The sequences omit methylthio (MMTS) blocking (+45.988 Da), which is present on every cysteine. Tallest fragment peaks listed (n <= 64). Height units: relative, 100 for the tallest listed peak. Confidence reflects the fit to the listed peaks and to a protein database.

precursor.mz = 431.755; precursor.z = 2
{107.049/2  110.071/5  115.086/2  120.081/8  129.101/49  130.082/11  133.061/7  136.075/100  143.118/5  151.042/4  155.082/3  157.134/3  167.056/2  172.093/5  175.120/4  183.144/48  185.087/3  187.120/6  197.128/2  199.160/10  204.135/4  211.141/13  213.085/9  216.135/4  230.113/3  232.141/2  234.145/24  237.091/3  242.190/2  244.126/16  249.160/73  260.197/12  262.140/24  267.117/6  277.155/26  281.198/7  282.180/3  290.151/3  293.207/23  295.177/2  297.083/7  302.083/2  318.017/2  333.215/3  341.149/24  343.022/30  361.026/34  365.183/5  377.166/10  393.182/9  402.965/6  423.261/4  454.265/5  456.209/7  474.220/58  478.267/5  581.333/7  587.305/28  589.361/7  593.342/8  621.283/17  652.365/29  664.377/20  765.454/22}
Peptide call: PLASAYIK
Conf.: 0.65
Peak identities:
{107.049/2(unknown)  110.071/5(unknown)  115.086/2(unknown)  120.081/8(unknown)  129.101/49(y1-H2O+)  130.082/11(unknown)  133.061/7(unknown)  136.075/100(Imm-Y)  143.118/5(unknown)  151.042/4(unknown)  155.082/3(unknown)  157.134/3(unknown)  167.056/2(unknown)  172.093/5(unknown)  175.120/4(unknown)  183.144/48(unknown)  185.087/3(unknown)  187.120/6(unknown)  197.128/2(unknown)  199.160/10(unknown)  204.135/4(unknown)  211.141/13(b2+)  213.085/9(unknown)  216.135/4(unknown)  230.113/3(int(ASA))  232.141/2(unknown)  234.145/24(unknown)  237.091/3(unknown)  242.190/2(unknown)  244.126/16(unknown)  249.160/73(unknown)  260.197/12(y2+)  262.140/24(unknown)  267.117/6(unknown)  277.155/26(unknown)  281.198/7(unknown)  282.180/3(b3+)  290.151/3(unknown)  293.207/23(unknown)  295.177/2(unknown)  297.083/7(unknown)  302.083/2(unknown)  318.017/2(unknown)  333.215/3(unknown)  341.149/24(unknown)  343.022/30(unknown)  361.026/34(unknown)  365.183/5(unknown)  377.166/10(unknown)  393.182/9(unknown)  402.965/6(unknown)  423.261/4(y3+)  454.265/5(unknown)  456.209/7(unknown)  474.220/58(unknown)  478.267/5(unknown)  581.333/7(y5+)  587.305/28(unknown)  589.361/7(unknown)  593.342/8(unknown)  621.283/17(unknown)  652.365/29(y6+)  664.377/20(unknown)  765.454/22(y7+)}

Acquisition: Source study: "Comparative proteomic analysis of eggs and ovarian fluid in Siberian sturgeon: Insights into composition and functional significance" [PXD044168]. The sample originates from Acipenser baerii. enzyme=trypsin. The spectra were recorded on Orbitrap Exploris 480.